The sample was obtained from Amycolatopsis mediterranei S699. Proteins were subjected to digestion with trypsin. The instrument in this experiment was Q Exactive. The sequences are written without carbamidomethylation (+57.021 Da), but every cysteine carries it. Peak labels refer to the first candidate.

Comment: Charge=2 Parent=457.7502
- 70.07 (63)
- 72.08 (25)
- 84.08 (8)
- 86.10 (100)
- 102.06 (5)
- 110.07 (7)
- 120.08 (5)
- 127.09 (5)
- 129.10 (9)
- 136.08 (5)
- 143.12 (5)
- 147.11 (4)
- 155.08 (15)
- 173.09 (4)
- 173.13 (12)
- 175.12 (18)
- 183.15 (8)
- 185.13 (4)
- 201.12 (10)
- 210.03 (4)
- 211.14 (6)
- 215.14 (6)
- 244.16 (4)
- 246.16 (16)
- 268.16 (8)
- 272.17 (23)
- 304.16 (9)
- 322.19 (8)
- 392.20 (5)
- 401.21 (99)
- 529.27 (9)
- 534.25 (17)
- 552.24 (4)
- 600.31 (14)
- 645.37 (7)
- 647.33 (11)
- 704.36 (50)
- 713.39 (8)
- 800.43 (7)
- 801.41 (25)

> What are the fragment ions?
y1 (175.12) | y2 (304.16) | y4 (534.25) | y5 (647.33) | y6 (704.36) | y7 (801.41) | y7++ (401.21) | b2 (211.14) | b3 (268.16) | y7-H2O++ (392.20) | a2 (183.15) | int PG-CO (127.09) | int PG (155.08) | int LT (215.14) | imm. P (70.07) | imm. L/I (86.10) | imm. E (102.06)

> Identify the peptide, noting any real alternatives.
IPGLTEER
Match probability: 0.99

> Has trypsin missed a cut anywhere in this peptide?
Missed cleavages: none.

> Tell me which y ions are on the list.
y1, y2, y4, y5, y6 and y7.

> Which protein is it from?
3-amino-5-hydroxybenzoate synthase (rifK, O52552), residues 297 to 304.